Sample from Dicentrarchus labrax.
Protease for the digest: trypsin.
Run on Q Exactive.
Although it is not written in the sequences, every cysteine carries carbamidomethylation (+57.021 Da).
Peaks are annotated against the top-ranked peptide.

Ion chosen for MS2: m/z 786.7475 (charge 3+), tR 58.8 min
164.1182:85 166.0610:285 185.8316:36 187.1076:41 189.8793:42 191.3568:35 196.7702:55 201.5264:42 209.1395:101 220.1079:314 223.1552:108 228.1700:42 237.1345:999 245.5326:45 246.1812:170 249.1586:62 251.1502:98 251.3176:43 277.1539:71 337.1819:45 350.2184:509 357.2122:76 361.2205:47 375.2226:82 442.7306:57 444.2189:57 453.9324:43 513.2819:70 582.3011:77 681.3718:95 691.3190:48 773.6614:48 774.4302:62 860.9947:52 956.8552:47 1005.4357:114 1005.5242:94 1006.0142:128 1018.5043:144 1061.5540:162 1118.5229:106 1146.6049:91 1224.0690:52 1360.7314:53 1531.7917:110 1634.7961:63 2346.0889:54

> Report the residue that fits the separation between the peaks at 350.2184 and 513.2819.
Spacing 163.0635 -> tyrosine (Y), residue mass 163.0633.

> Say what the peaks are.
| m/z | ion |
|---|---|
| 246.1812 | y2 |
| 375.2226 | y3 |
| 774.4302 | y7 |
| 1018.5043 | y9 |
| 1146.6049 | y10 |
| 1360.7314 | y12 |
| 1531.7917 | y14 |
| 1061.5540 | y19++ |
| 237.1345 | b2 |
| 350.2184 | b3 |
| 513.2819 | b4 |
| 442.7306 | b8++ |
| 228.1700 | y2-H2O |
| 357.2122 | y3-H2O |
| 582.3011 | b5-H2O |
| 681.3718 | b6-H2O |
| 209.1395 | a2 |
| 187.1076 | int. SV |
| 223.1552 | int. HL-CO |
| 249.1586 | int. LY-CO |
| 251.1502 | int. HL |
| 277.1539 | int. LY |

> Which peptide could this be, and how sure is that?
VHLYSVQGNTLKDEGQTIEVK
Probability: 0.99

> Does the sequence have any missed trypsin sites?
No cut occurred after K12, so the count is 1.

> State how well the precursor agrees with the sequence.
Taking 786.7482 as the calculated m/z, the error equals -0.9 ppm.

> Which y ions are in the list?
y2, y3, y7, y9, y10, y12, y14 and y19.